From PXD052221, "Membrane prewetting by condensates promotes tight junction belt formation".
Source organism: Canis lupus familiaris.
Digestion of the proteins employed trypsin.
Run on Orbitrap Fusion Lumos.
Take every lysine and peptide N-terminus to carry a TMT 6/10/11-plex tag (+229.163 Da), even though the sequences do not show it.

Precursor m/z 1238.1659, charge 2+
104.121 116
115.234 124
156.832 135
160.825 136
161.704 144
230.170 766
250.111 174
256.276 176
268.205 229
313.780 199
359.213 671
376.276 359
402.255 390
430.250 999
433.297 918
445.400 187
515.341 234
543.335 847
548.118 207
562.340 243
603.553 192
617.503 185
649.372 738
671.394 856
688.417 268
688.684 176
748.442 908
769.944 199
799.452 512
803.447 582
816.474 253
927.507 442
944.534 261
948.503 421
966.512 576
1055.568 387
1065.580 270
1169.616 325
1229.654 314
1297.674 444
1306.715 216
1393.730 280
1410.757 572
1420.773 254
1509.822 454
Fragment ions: y1 (376.276); y2 (433.297); y3 (562.340); y4 (649.372); y5 (748.442); y6 (966.512); y7 (1065.580); y9 (1306.715); y10 (1420.773); b1 (359.213); b2 (430.250); b3 (543.335); b4 (671.394); b5 (799.452); b6 (927.507); b7 (1055.568); b8 (1169.616); b9 (1297.674); b10 (1410.757); b11 (1509.822); y6-H2O (948.503); b10-NH3 (1393.730); a2 (402.255); a3 (515.341); prec-NH3 2+ (1229.654); intact tag (230.170)
First choice: EAIQQQQNQLVW[+31.9898]VSEGK
Probability correct: 90%
Could also be: none
Formula: C102[13C]8H177N27[15N]2O35; Calculated mass: 2474.3171 Da; Precursor error: +0.1 ppm; Matched intensity: 77%; Cleavages seen: 16 of 16; Protein's organism: Canis lupus; Neutral mass: 2474.317 Da